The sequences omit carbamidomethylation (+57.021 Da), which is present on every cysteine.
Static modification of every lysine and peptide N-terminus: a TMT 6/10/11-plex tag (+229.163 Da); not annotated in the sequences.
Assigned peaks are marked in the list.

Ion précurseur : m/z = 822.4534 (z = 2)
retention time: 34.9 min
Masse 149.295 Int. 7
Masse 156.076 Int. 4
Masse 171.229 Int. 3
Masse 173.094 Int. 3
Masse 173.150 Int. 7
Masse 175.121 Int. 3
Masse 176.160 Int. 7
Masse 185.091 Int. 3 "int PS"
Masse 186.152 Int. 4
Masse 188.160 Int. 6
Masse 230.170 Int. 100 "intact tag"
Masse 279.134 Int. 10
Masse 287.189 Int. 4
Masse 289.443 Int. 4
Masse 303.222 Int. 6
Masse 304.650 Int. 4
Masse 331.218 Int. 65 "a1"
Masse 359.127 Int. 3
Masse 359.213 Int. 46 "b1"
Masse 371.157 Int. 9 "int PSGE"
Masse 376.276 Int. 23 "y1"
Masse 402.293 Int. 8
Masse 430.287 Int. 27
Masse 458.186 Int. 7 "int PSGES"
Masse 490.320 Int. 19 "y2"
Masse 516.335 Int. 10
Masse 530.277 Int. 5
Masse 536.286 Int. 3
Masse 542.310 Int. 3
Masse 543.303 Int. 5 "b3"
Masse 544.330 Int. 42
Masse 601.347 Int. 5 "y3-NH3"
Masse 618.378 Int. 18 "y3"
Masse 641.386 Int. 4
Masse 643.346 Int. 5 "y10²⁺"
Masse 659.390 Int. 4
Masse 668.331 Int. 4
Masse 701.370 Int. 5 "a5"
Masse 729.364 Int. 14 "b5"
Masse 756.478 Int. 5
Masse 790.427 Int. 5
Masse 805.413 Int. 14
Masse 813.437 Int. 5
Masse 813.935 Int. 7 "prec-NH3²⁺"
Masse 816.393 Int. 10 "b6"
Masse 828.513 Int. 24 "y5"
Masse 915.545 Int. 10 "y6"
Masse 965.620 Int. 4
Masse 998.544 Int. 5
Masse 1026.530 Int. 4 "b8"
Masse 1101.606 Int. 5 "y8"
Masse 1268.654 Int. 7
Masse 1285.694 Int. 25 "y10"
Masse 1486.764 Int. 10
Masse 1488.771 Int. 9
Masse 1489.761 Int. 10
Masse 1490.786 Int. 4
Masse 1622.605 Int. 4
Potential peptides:
- EPSGESPIQNK, probability 0.99
Modifications: only the fixed ones
Molecular formula: C65[13C]8H120N16[15N]2O24
Theoretical neutral mass: 1642.8932 Da
Precursor error: -0.6 ppm
Intensity explained: 61%
Bonds covered: 7 of 10
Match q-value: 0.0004
Protein: Erlin-1 (Erlin1, Q91X78)
Protein's organism: Mus musculus
Precursor neutral mass: 1642.892 Da

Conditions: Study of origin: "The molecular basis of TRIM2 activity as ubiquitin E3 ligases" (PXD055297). The study covers Homo sapiens and Mus musculus. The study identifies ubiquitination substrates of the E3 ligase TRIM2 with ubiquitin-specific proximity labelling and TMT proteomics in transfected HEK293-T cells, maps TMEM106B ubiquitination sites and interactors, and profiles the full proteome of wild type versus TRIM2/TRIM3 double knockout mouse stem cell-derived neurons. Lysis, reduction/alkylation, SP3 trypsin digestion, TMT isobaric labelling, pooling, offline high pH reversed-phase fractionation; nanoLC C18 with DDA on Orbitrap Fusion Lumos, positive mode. Sample conditions: method: TMT isobaric labelling, high pH reversed-phase fractionation, nanoLC-MS/MS DDA; fraction: fraction 7. The digest was prepared with trypsin. Method used for fragmentation: HCD.